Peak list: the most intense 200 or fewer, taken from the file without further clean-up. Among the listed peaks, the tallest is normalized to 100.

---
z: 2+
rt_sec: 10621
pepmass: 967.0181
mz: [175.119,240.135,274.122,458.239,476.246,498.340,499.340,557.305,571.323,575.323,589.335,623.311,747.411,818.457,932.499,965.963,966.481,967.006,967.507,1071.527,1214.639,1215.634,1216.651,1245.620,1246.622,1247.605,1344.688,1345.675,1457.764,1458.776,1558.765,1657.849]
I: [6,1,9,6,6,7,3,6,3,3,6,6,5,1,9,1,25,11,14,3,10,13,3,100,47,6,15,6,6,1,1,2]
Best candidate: GLSAFLVPTDNPGFKVDR
Reliability: 90%
Mods: none
Chemical formula: C88H137N23O26
Calculated mass: 1932.0105 Da
Precursor mass error: +5.8 ppm
Bonds covered: 6 of 17
Protein match: 3-sulfinopropanoyl-CoA desulfinase (PP_3492, Q88H69)
Position in protein: 181-198
Measured neutral mass: 1932.022 Da
Stretches of unproven order: G1-F5, P8-D10, P12-D17
Annotation: y1 (175.119); b3-18 (240.135); b5-18 (458.239); b5 (476.246); b6-18 (571.323); b6 (589.335); y11^2+ (623.311); y7 (818.457); y8 (932.499); prec^2+ (967.006); prec^2+ iso1 (967.507); y11 (1245.620); y11 iso1 (1246.622); y12 (1344.688); y13 (1457.764); y13 iso1 (1458.776); y15-18 (1657.849)

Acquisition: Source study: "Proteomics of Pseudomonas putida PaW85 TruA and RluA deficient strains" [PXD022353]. Sampled organism(s): Pseudomonas putida KT2440. Conditions of this sample: strain: PaW85 (KT2440 isogenic); material: whole cells; genotype: rluA deletion; medium: M9 glucose + casamino acids; time: mid-log phase. Enzyme used for proteolysis: trypsin. Acquisition instrument: LTQ Orbitrap XL.